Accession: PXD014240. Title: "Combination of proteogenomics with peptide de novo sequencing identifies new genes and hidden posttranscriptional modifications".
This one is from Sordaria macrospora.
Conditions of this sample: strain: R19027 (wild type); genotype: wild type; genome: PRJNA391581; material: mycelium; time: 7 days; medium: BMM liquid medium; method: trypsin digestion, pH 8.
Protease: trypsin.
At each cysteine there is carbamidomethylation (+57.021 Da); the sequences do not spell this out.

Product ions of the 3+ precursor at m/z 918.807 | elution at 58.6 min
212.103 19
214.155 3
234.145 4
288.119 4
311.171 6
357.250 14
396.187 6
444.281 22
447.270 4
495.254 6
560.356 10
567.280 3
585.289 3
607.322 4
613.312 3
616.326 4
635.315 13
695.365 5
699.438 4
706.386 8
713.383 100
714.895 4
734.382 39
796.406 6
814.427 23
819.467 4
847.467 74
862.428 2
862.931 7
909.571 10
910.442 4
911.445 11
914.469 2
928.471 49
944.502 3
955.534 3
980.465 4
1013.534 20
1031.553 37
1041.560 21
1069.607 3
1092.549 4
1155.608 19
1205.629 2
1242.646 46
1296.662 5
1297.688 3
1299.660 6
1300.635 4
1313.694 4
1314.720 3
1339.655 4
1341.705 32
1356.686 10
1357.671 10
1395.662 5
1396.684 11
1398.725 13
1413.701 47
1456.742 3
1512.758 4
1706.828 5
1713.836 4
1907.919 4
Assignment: SAEPLHVLPSPNVGGGSNLNTPGDSPLK (confident, 99%)
Elemental formula: C119H192N34O41
Theoretical neutral mass: 2753.3984 Da
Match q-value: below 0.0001
Protein: Uncharacterized protein (SMACR_06809, A0A8S8ZNV3)
Residues: 629-656
Taxon: Sordaria macrospora
Neutral mass: 2753.399 Da
Residues whose order the peaks leave open: S1-E3, P4-H6, P11-N12, G23-D24, P26-K28
Annotation: y3+ = 357.250 | y4+ = 444.281 | y6+ = 616.326 | y7+ = 713.383 | y8+ = 814.427 | y9+ = 928.471 | y10+ = 1041.560 | y11+ = 1155.608 | y13+ = 1299.660 | y14+ = 1356.686 | y15+ = 1413.701 | y18++ = 862.428 | y20+ = 1907.919 | b3+ = 288.119 | b6+ = 635.315 | b7+ = 734.382 | b8+ = 847.467 | b9+ = 944.502 | b10+ = 1031.553 | b12+ = 1242.646 | b13+ = 1341.705 | b14+ = 1398.725 | b16+ = 1512.758 | b18+ = 1713.836 | y7-H2O+ = 695.365 | y8-H2O+ = 796.406 | y9-NH3+ = 911.445 | y14-NH3+ = 1339.655 | y15-H2O+ = 1395.662 | y15-NH3+ = 1396.684 | y18-NH3+ = 1706.828 | b10-H2O+ = 1013.534 | b12-NH3++ = 613.312 | a6+ = 607.322 | a7+ = 706.386 | a8+ = 819.467 | PN internal = 212.103 | PNV internal = 311.171 | PSPN internal = 396.187 | PLHV internal = 447.270 | PSPNV internal = 495.254 | PLHVL internal = 560.356 | PGDSPL internal = 567.280